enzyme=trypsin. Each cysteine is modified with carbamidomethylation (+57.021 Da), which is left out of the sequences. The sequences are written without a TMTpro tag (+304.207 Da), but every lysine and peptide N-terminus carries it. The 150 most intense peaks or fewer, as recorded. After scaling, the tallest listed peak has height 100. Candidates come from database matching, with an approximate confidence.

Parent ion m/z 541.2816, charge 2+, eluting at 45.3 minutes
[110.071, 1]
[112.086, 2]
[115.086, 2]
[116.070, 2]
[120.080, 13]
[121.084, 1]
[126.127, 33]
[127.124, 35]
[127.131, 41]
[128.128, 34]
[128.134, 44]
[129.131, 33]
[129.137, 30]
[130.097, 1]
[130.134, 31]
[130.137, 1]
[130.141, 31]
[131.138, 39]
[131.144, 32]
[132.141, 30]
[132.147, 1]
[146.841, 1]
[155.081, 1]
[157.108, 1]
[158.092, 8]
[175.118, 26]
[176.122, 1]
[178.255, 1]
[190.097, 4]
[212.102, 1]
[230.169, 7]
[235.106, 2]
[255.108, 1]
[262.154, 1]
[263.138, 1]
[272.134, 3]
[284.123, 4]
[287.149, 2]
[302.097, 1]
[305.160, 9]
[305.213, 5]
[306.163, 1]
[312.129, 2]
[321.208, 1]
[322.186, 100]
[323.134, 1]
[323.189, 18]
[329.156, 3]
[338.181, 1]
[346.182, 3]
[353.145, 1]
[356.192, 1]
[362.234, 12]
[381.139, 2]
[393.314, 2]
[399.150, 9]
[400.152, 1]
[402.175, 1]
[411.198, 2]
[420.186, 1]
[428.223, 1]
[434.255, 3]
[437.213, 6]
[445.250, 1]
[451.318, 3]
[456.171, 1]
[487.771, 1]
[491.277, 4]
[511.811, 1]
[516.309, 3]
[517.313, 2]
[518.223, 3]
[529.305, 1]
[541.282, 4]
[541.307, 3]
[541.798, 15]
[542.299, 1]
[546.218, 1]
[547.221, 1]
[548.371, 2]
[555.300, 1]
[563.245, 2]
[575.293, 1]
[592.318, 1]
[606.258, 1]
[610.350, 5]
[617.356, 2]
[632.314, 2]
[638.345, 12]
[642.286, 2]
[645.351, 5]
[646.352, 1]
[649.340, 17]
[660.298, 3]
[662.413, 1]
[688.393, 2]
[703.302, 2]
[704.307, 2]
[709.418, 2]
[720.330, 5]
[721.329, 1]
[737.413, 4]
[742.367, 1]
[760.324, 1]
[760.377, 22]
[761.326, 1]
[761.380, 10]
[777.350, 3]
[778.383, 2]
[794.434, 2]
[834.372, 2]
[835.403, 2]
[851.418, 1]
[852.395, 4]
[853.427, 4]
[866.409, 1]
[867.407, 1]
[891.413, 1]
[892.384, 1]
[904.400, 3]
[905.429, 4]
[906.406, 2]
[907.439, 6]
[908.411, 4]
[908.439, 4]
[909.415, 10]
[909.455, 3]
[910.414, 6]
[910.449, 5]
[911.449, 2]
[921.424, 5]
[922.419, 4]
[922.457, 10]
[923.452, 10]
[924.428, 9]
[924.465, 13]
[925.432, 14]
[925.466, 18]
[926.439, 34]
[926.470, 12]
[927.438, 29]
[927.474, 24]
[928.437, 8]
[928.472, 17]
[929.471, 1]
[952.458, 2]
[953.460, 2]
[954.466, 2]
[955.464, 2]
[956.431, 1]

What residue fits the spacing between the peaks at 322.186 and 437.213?
For a gap of 115.027, the match is aspartate (D), with residue mass 115.027.

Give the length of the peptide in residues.
Its length is 7 residues.

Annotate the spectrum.
112.086	imm. R-NH3
120.080	imm. F
121.084	imm. F+i
126.127	reporter
127.124	reporter
127.131	reporter
128.128	reporter
128.134	reporter
129.131	reporter
129.137	reporter
130.134	reporter
130.137	reporter
130.141	reporter
131.138	reporter
131.144	reporter
132.141	reporter
132.147	reporter
157.108	y1-H2O
158.092	y1-NH3
175.118	y1
176.122	y1+i
284.123	internal PGE
302.097	internal GED
305.160	y2-NH3
305.213	tag ion
306.163	y2-NH3+i
322.186	y2
323.189	y2+i
362.234	b1
399.150	internal PGED
400.152	internal PGED+i
420.186	y3-NH3
437.213	y3
516.309	b3
517.313	b3+i
541.282	p^2
546.218	internal PGEDF
547.221	internal PGEDF+i
617.356	a4
645.351	b4
646.352	b4+i
703.302	y6-NH3
720.330	y6
721.329	y6+i
742.367	b5-H2O
760.377	b5
761.380	b5+i
907.439	b6
908.439	b6+i

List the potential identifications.
GPGEDFR (0.95)

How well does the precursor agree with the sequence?
The mass error is -3.5 ppm, as the calculated m/z is 541.2835.

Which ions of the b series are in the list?
b1, b3, b4, b5 and b6.

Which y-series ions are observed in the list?
y1, y2, y3 and y6.